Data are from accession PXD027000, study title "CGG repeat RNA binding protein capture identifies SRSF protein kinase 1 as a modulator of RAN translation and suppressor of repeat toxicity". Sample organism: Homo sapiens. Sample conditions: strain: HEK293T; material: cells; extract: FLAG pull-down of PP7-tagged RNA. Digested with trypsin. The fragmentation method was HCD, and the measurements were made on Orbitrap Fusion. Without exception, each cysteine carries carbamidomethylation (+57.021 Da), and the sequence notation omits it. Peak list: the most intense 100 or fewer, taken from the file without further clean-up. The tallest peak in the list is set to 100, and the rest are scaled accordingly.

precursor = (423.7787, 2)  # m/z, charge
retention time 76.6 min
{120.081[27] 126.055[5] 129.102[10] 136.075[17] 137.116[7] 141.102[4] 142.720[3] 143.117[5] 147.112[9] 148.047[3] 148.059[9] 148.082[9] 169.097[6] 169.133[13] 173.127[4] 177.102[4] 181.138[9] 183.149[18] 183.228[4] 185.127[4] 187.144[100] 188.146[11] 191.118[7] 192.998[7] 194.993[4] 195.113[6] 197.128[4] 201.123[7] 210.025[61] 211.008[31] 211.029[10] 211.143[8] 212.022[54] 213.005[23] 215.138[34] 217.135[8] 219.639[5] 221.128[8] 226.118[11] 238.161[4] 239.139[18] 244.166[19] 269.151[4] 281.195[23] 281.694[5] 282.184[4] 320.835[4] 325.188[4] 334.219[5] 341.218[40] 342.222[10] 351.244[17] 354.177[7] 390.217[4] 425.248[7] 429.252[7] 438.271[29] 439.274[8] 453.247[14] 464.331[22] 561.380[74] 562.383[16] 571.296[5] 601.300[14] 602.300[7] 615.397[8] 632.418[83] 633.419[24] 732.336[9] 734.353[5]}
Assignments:
187.14	a2
632.42	y6
561.38	y5
215.14	b2
633.42	y6 isotope
281.20	y5++
464.33	y4
351.24	y3
562.38	y5 isotope
188.15	a2 isotope
181.14	y1
615.40	y6-NH3
334.22	y3-NH3
281.69	y5++ isotope
197.13	b2-H2O
238.16	y2
Proposed sequence: TIAPIIGR(+6) (99%)
Modifications: a heavy SILAC label on R8
Monoisotopic mass: 845.5430 Da
Matched intensity: 41%
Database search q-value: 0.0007
Source protein: Cell division cycle 5-like protein (CDC5L, Q99459)
Precursor neutral mass: 845.543 Da